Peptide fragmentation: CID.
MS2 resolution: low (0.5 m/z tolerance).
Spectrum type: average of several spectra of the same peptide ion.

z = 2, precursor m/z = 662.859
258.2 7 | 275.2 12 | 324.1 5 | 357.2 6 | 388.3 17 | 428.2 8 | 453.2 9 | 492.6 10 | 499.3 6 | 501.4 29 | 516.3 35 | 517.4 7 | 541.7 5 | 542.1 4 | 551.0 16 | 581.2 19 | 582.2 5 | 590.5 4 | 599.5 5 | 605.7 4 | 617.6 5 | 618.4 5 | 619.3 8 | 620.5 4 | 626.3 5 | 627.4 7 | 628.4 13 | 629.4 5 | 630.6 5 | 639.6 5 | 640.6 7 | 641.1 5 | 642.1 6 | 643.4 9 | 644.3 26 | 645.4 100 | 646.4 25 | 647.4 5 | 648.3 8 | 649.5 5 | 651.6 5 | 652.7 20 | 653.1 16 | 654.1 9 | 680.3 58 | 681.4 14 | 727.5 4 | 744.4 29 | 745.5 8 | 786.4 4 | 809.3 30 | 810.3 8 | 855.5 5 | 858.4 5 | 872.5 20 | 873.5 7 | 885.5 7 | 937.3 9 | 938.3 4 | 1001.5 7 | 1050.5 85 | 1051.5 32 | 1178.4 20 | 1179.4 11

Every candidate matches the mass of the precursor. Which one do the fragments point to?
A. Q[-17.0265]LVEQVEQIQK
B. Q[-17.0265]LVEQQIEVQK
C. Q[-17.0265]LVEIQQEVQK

Selected: A, Q[-17.0265]LVEQVEQIQK. A count of matched b and y ions gives 17 for A, 11 for B and 9 for C.

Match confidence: almost certain
Fragment matches: 258.2 y2-17; 275.2 y2; 324.1 b3; 388.3 y3; 453.2 b4; 499.3 y4-17; 501.4 y8^2+; 516.3 y4; 517.4 y4 13C; 551.0 y9^2+; 581.2 b5; 582.2 b5 13C; 627.4 y5-18; 628.4 y5-17; 629.4 y5-17 13C; 645.4 y5; 646.4 y5 13C; 680.3 b6; 681.4 b6 13C; 727.5 y6-17; 744.4 y6; 745.5 y6 13C; 809.3 b7; 810.3 b7 13C; 855.5 y7-17; 872.5 y7; 873.5 y7 13C; 937.3 b8; 938.3 b8 13C; 1001.5 y8; 1050.5 b9; 1051.5 b9 13C; 1178.4 b10; 1179.4 b10 13C